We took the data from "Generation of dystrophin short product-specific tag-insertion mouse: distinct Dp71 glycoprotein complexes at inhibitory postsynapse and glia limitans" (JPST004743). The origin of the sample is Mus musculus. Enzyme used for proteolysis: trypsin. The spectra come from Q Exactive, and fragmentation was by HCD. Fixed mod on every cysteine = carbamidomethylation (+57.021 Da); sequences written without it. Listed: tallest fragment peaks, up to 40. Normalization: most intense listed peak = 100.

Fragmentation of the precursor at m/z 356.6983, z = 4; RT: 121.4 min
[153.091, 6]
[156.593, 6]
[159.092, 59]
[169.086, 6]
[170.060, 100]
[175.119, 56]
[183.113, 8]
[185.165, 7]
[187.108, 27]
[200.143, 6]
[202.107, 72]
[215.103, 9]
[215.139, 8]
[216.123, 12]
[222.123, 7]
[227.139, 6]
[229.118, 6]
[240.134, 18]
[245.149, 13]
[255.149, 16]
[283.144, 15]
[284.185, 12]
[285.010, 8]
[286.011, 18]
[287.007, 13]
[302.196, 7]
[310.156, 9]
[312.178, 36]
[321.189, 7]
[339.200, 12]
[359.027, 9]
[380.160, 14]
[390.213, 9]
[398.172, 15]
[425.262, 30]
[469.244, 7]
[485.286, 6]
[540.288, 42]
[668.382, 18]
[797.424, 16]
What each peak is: 156.593 y2++, 159.092 W immonium, 175.119 y1+, 312.178 y2+, 390.213 y6-H2O++, 425.262 y3+, 540.288 y4+, 668.382 y5+, 797.424 y6+
Matches:
- WLDVIEKDLHR [very high, 99%]
PTMs: none
Cleavages seen: 6 of 10
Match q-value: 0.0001
Protein match: TBC1 domain family member 10B (Tbc1d10b, Q8BHL3)
Position in protein: 385-395
Taxon: Mus musculus